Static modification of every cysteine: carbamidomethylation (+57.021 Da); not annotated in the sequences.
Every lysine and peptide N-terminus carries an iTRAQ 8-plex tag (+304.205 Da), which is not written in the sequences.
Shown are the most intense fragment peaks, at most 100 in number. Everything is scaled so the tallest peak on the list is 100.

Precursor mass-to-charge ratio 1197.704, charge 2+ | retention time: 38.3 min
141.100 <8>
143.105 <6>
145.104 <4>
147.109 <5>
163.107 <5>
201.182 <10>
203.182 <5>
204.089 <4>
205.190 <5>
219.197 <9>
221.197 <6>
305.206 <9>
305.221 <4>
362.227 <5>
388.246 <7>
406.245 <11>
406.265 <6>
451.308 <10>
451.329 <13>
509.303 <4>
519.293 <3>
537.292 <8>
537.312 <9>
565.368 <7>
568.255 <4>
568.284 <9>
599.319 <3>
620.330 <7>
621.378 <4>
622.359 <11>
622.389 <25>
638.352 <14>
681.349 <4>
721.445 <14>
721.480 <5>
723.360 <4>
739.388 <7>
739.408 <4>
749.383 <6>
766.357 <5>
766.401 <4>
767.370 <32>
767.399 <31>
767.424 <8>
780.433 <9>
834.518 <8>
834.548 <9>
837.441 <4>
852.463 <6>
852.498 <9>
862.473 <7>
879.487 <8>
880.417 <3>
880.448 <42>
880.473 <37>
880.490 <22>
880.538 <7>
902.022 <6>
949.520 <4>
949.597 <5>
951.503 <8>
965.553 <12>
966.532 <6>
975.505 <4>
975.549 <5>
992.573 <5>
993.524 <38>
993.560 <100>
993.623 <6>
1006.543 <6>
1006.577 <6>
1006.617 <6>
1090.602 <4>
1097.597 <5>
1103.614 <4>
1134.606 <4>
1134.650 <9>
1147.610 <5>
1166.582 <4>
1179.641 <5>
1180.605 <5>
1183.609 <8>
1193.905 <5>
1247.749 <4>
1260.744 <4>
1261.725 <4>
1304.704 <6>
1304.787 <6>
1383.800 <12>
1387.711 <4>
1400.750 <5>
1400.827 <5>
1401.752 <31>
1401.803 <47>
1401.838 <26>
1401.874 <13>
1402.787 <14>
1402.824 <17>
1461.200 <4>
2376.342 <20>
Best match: TMTEIIPGLQGDIVGNK (confidence 99%)
Molecular formula: C91[13C]14H180N26[15N]2O32S; Backbone bonds with an ion: 15 of 16; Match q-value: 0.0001
Peak annotations: 993.560 = b6, 1401.803 = y11, 880.473 = b5, 767.399 = b4, 622.389 = y3, 721.445 = y4, 638.352 = b3, 451.329 = y1, 1383.800 = y11-H2O, 1134.650 = y8, 834.548 = y5, 537.292 = b2, 620.330 = b3-H2O, 862.473 = b5-H2O, 565.368 = y2, 406.265 = b1, 1006.577 = y7, 749.383 = b4-H2O, 975.549 = b6-H2O, 1090.602 = b7, 1247.749 = y9, 1260.744 = b9, 509.303 = a2, 519.293 = b2-H2O

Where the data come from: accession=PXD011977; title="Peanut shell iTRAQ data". The analysed material came from Arachis hypogaea. Experimental condition: run type: fraction series; material: shell; extract: high-pH reversed-phase peptide fraction; itraq channels: mixed treatment conditions. Peptides were generated by digestion with trypsin. MS used: TripleTOF 5600.